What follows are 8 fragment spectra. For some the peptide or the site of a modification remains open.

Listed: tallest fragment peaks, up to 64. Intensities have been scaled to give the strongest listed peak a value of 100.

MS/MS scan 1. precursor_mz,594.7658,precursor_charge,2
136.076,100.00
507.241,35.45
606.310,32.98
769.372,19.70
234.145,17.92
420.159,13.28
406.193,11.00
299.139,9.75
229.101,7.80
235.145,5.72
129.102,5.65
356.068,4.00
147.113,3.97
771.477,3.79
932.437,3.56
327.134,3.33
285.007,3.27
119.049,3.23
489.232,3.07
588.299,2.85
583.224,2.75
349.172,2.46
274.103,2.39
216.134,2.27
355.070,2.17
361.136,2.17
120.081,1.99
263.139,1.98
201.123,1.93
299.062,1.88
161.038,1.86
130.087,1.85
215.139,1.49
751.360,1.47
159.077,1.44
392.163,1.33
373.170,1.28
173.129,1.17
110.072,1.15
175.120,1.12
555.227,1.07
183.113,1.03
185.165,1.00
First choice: C(pyrocam)IYYVTGDSK
ID confidence: likely
Precursor neutral mass: 1187.517 Da
Assignments: 147.11: y1; 234.15: y2; 349.17: y3; 406.19: y4; 507.24: y5; 606.31: y6; 769.37: y7; 932.44: y8; 420.16: b3; 583.22: b4; 129.10: y1-H2O; 130.09: y1-NH3; 216.13: y2-H2O; 489.23: y5-H2O; 588.30: y6-H2O; 751.36: y7-H2O; 229.10: a2; 392.16: a3; 555.23: a4; 159.08: internal TG; 173.13: internal VT-CO; 183.11: internal VT-H2O; 201.12: internal VT; 235.15: internal YV-CO; 263.14: internal YV; 274.10: internal TGD; 299.14: internal YY-CO; 327.13: internal YY; 361.14: internal TGDS; 373.17: internal VTGD; 136.08: Y immonium

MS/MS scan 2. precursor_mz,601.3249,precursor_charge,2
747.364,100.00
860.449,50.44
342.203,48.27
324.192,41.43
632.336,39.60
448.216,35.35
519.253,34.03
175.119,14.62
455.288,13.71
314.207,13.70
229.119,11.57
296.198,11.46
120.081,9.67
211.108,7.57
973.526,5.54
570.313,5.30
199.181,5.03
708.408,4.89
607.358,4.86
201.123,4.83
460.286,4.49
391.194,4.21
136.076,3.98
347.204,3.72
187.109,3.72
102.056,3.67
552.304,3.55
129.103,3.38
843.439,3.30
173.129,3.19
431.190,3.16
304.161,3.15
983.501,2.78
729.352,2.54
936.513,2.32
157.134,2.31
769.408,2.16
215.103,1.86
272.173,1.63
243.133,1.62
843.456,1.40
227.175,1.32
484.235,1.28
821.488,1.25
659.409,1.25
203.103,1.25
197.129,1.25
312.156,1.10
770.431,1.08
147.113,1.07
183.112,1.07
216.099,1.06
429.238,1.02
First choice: (fo)-LSLIDLAGSER
ID confidence: likely
Runners-up: LS(fo)LIDLAGSER, unlikely
Taxon: Trypanosoma brucei
Precursor neutral mass: 1200.635 Da
Assignments (first sequence): 175.12: y1; 304.16: y2; 391.19: y3; 448.22: y4; 519.25: y5; 632.34: y6; 747.36: y7; 860.45: y8; 973.53: y9; 229.12: b2; 342.20: b3; 455.29: b4; 570.31: b5; 431.19: y4-NH3; 729.35: y7-H2O; 211.11: b2-H2O; 324.19: b3-H2O; 552.30: b5-H2O; 201.12: a2; 314.21: a3; 199.18: internal LI-CO; 216.10: internal AGS; 227.18: internal LI; 429.24: internal SLID; 102.06: E immonium

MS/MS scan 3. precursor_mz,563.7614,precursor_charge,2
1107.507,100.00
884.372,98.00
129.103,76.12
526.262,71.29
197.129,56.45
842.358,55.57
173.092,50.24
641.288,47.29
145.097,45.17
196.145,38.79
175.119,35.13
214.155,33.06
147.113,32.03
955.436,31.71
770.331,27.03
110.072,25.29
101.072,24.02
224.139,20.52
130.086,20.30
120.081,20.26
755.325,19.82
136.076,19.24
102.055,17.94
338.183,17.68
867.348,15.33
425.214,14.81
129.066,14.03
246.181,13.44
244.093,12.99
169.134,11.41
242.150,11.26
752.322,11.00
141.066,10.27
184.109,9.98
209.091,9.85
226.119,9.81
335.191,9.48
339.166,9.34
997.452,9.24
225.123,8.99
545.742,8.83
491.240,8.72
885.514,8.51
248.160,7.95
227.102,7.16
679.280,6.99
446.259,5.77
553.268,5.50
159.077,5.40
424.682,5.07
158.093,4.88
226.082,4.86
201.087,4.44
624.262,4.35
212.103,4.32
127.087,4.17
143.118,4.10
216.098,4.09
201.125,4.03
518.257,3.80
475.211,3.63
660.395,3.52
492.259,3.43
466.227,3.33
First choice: QLNEDTSYR as its M+1 isotope
ID confidence: confident
Modifications: none
Calculated mass: 1124.5098 Da
Share of listed intensity explained: 39%
Taxon: Trypanosoma brucei
Precursor neutral mass: 1125.508 Da (M+1 peak)
Residues the ladder does not order: none
Assignments: 175.12: y1; 338.18: y2; 425.21: y3; 526.26: y4; 641.29: y5; 770.33: y6; 884.37: y7; 997.45: y8; 242.15: b2; 158.09: y1-NH3; 624.26: y5-NH3; 752.32: y6-H2O; 867.35: y7-NH3; 224.14: b2-H2O; 225.12: b2-NH3; 339.17: b3-NH3; 101.07: a1; 214.16: a2; 102.06: E immonium; 136.08: Y immonium

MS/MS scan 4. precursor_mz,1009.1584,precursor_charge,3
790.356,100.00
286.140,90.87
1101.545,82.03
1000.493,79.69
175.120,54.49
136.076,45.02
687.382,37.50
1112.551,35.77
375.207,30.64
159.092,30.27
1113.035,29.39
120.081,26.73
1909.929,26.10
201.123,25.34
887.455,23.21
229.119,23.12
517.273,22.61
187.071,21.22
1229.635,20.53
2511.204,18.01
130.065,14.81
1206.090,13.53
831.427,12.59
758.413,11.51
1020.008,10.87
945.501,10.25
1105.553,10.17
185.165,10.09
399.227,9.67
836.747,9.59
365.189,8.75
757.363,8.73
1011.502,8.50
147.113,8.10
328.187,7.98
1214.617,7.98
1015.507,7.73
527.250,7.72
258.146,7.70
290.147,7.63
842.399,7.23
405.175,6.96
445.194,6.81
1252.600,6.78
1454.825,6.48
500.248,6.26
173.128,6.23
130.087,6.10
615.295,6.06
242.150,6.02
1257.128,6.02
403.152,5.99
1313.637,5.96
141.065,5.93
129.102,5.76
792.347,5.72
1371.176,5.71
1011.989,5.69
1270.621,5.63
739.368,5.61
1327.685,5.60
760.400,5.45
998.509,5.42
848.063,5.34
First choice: ADVIDTWWQTETGGHLITPLPGC(cam)TPMK as its M+1 isotope
ID confidence: probable
Modifications: carbamidomethylation on C23
Calculated mass: 3023.4521 Da
Share of listed intensity explained: 56%
Taxon: Trypanosoma brucei
Precursor neutral mass: 3024.453 Da (M+1 peak)
Residues the ladder does not order: A1-D2, W8-Q9, T10-H15, P19-L20, P21-T24, P25-M26
Assignments: 147.11: y1; 375.21: y3; 790.36: y7; 1000.49: y9; 1101.55: y10; 1214.62: y11; 1327.69: y12; 1909.93: y18; 1112.55: y20++; 2511.20: y22; 1313.64: y23++; 187.07: b2; 286.14: b3; 399.23: b4; 615.30: b6; 129.10: y1-H2O; 130.09: y1-NH3; 831.43: y16-H2O++; 258.15: a3; 201.12: internal ID-CO; 229.12: internal ID; 328.19: internal DVI; 159.09: W immonium

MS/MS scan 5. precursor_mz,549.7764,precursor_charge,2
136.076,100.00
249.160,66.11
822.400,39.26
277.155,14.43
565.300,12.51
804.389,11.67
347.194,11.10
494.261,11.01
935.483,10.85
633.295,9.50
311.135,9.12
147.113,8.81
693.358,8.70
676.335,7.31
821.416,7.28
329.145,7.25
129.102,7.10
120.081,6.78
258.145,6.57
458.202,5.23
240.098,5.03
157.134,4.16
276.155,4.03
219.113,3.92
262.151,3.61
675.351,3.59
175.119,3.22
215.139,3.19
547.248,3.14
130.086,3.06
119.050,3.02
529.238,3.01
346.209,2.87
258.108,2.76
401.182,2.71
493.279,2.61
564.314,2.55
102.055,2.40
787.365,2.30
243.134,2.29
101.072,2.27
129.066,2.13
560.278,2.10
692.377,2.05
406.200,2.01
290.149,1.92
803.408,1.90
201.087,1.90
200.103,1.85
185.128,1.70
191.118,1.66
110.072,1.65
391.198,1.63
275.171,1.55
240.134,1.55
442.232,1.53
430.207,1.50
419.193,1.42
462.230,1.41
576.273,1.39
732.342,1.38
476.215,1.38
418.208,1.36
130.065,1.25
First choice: YLEQAFAQ(deam)K
ID confidence: confident
Modifications: deamidation on Q8
Calculated mass: 1097.5393 Da
Mass error: -1.0 ppm
Share of listed intensity explained: 82%
Taxon: Trypanosoma brucei
Precursor neutral mass: 1097.538 Da
Residues the ladder does not order: none
Assignments: 147.11: y1; 276.16: y2; 347.19: y3; 494.26: y4; 565.30: y5; 693.36: y6; 822.40: y7; 935.48: y8; 277.16: b2; 406.20: b3; 129.10: y1-H2O; 130.09: y1-NH3; 258.15: y2-H2O; 676.34: y6-NH3; 804.39: y7-H2O; 249.16: a2; 191.12: internal AF-CO; 200.10: internal QA; 201.09: internal AQ(deam); 215.14: internal LE-CO; 219.11: internal AF; 240.10: internal EQ-H2O; 243.13: internal LE; 258.11: internal EQ; 290.15: internal AFA; 311.14: internal EQA-H2O; 329.15: internal EQA; 418.21: internal QAFA; 419.19: internal AFAQ(deam); 442.23: internal LEQA; 476.22: internal EQAF; 101.07: Q immonium; 102.06: E immonium; 120.08: F immonium; 136.08: Y immonium

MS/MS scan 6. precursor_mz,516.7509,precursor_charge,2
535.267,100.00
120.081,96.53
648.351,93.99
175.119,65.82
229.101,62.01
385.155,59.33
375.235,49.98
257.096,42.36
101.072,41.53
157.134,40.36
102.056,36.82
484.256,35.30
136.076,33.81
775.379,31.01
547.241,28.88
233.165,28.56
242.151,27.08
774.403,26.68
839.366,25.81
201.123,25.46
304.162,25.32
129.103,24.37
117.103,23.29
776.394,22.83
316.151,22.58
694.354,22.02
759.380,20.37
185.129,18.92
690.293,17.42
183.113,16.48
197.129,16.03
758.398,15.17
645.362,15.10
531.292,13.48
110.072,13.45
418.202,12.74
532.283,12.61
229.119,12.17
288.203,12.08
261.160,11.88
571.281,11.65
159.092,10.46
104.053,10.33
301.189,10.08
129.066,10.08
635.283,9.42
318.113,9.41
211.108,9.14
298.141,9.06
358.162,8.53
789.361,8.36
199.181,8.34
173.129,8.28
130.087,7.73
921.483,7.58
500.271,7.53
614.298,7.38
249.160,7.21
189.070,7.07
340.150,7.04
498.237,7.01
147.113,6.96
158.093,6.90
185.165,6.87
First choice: C(pyrocam)LQLC(cam)SIR
ID confidence: likely
Precursor neutral mass: 1031.487 Da
Assignments: 175.12: y1; 288.20: y2; 375.24: y3; 535.27: y4; 648.35: y5; 257.10: b2; 385.16: b3; 498.24: b4; 158.09: y1-NH3; 758.40: y6-H2O; 759.38: y6-NH3; 229.10: a2; 101.07: Q immonium

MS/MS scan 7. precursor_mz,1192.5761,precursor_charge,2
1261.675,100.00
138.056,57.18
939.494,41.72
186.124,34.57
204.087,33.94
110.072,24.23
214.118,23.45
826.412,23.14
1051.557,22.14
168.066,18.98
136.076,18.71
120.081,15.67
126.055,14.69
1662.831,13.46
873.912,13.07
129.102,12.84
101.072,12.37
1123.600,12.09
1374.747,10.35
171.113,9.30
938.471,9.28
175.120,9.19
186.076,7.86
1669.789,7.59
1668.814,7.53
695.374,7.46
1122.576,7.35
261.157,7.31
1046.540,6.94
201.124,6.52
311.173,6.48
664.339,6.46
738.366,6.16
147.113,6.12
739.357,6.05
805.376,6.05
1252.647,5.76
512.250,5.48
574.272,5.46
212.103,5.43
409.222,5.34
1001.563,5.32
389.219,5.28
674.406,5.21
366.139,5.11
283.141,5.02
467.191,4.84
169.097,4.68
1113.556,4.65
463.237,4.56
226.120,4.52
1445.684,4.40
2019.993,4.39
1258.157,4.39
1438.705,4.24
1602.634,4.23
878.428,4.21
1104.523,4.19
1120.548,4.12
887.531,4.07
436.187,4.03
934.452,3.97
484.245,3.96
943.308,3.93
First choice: NVSSGNGVTEDAEAIIMSANYLK as its M+1 isotope
ID confidence: likely
Runners-up: NVSSGN(deam)GVTEDAEAIIMSANYLK, unlikely
Taxon: Trypanosoma brucei
Precursor neutral mass: 2383.138 Da (M+1 peak)
Assignments (first sequence): 147.11: y1; 695.37: y6; 826.41: y7; 939.49: y8; 1123.60: y10; 1252.65: y11; 1438.71: y13; 1668.81: y15; 214.12: b2; 129.10: y1-H2O; 283.14: b3-H2O; 186.12: a2; 136.08: Y immonium

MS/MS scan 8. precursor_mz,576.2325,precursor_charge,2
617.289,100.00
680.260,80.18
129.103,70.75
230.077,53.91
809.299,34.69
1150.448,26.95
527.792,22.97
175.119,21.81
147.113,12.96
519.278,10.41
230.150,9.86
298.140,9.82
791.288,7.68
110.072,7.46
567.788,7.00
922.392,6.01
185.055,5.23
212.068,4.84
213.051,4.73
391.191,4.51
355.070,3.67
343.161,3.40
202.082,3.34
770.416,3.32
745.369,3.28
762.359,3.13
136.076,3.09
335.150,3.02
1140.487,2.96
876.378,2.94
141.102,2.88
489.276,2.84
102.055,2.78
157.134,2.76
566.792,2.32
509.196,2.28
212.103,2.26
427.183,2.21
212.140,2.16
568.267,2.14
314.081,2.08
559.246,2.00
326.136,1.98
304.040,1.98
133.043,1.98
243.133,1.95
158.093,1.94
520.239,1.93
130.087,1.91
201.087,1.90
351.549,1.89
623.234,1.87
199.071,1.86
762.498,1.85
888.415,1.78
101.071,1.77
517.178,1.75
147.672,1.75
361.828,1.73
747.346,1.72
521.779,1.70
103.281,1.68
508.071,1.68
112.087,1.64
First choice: DNLEGNC(pam)C(cam)R
ID confidence: probable
Modifications: propionamide on C7 and carbamidomethylation on C8
Calculated mass: 1150.4495 Da
Mass error: +0.8 ppm
Share of listed intensity explained: 39%
Taxon: Trypanosoma brucei
Precursor neutral mass: 1150.450 Da
Residues the ladder does not order: D1-N2
Assignments: 175.12: y1; 335.15: y2; 509.20: y3; 623.23: y4; 680.26: y5; 809.30: y6; 922.39: y7; 230.08: b2; 343.16: b3; 158.09: y1-NH3; 791.29: y6-H2O; 212.07: b2-H2O; 213.05: b2-NH3; 326.14: b3-NH3; 202.08: a2; 102.06: E immonium; 112.09: R-NH3 immonium; 133.04: C(cam) immonium

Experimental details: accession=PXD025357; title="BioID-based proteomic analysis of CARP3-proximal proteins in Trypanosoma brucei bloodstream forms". In terms of species, the sample is from Trypanosoma brucei. Digested with trypsin. Measurements were performed with Q Exactive as the instrument. Fragment m/z values are singly charged equivalents where a charge could be assigned, and as recorded otherwise.